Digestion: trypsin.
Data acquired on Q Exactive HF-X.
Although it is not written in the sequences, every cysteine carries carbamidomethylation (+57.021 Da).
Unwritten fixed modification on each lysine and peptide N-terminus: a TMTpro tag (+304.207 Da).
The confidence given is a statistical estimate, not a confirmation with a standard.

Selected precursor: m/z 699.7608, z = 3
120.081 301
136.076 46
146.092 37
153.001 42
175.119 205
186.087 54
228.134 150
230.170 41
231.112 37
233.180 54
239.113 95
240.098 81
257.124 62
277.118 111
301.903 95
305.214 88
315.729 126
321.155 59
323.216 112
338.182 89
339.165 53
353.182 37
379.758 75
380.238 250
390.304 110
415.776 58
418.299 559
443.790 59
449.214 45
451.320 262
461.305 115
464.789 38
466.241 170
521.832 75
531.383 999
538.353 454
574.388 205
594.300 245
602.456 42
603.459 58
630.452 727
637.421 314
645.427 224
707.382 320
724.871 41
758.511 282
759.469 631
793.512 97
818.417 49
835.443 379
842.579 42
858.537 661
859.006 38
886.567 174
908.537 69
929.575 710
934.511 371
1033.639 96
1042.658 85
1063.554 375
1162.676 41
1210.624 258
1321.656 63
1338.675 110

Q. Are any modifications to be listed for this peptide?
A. Negative.

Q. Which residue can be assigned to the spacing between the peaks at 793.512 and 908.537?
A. The separation is 115.025, consistent with aspartate (D) at residue mass 115.027.

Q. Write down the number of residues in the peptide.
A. 15 residues in total.

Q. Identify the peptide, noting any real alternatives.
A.
1) GVIANVALFDGVVSK | confident

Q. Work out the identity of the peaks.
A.
ion	m/z
b7	929.575
b6	858.537
b5	759.469
y2	538.353
y3	637.421
immonium F	120.081
y1	451.320
b4	645.427
b3	574.388
b2	461.305
y5	793.512
cleaved tag	305.214
b8	1042.658
y6	908.537
Likely also present: ILVQQFEVQLQQYR/3 at m/z 699.40, with y1 175.119, y2 338.182, y3 466.241, b2 531.383, y4 594.300, b3 630.452, y5 707.382, b4 758.511, y6 835.443, b5 886.567, y7 934.511, b6 1033.639, y8 1063.554, b7 1162.676, y9 1210.624, y10 1338.675